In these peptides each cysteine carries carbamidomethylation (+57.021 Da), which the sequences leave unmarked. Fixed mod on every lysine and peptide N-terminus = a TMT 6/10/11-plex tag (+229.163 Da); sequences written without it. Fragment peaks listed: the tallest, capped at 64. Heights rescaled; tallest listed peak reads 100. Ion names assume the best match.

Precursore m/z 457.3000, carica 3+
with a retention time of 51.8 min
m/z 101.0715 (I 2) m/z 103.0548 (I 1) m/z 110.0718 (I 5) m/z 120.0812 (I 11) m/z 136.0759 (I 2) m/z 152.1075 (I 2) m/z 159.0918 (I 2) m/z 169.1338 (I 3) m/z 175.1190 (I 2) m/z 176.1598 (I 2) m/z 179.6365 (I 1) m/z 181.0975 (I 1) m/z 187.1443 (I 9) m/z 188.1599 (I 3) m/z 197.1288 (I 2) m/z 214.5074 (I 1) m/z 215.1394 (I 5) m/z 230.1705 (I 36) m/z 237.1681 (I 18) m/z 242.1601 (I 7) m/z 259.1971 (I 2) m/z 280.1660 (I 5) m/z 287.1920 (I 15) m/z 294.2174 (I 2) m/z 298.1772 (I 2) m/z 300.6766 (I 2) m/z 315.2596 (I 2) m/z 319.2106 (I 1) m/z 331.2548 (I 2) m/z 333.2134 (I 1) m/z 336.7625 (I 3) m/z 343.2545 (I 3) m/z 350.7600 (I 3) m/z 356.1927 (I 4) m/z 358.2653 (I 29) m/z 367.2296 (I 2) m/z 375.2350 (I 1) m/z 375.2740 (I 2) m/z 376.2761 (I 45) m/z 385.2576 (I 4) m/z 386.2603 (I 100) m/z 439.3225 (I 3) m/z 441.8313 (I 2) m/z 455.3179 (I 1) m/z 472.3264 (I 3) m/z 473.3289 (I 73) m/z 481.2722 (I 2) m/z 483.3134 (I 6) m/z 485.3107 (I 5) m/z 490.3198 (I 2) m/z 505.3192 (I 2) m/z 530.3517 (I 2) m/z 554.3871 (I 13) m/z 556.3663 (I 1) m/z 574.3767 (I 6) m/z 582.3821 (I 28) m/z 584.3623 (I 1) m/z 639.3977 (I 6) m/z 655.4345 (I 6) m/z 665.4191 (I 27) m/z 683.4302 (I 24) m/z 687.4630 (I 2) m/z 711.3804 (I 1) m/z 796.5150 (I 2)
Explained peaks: 169.13 = int. VP-CO | 187.14 = int. TL-CO | 197.13 = int. VP | 215.14 = int. TL | 230.17 = intact tag | 237.17 = y2 2+ | 259.20 = a1 | 280.17 = int. PVT-H2O | 287.19 = b1 | 298.18 = int. PVT | 358.27 = a2 | 376.28 = y1 | 386.26 = b2 | 455.32 = a3 | 473.33 = y2 | 483.31 = b3 | 554.39 = a4 | 556.37 = y3-H2O | 574.38 = y3 | 582.38 = b4 | 655.43 = a5 | 665.42 = b5-H2O | 683.43 = b5 | 687.46 = y4 | 796.52 = b6
Candidate: GVPVTLTPK
Estimated probability: 99%
Other contenders: none in contention
Mods: only the fixed ones; Calculated monoisotopic mass: 1368.8746 Da; Error: +2.6 ppm; Matched intensity: 82%; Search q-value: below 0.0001; From protein: Nascent polypeptide-associated complex subunit alpha, muscle-specific form (Naca, P70670); Residues: 1265-1273; Organism: Mus musculus; Precursor neutral mass: 1368.878 Da; Order taken from the database: none

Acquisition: Sample origin: Mus musculus. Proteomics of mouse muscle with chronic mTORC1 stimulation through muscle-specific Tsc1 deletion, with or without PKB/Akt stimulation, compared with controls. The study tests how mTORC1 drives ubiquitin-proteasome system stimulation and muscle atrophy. Sample conditions: material: skeletal muscle. Proteins were proteolysed with trypsin. Mass spectrometer: Q Exactive HF.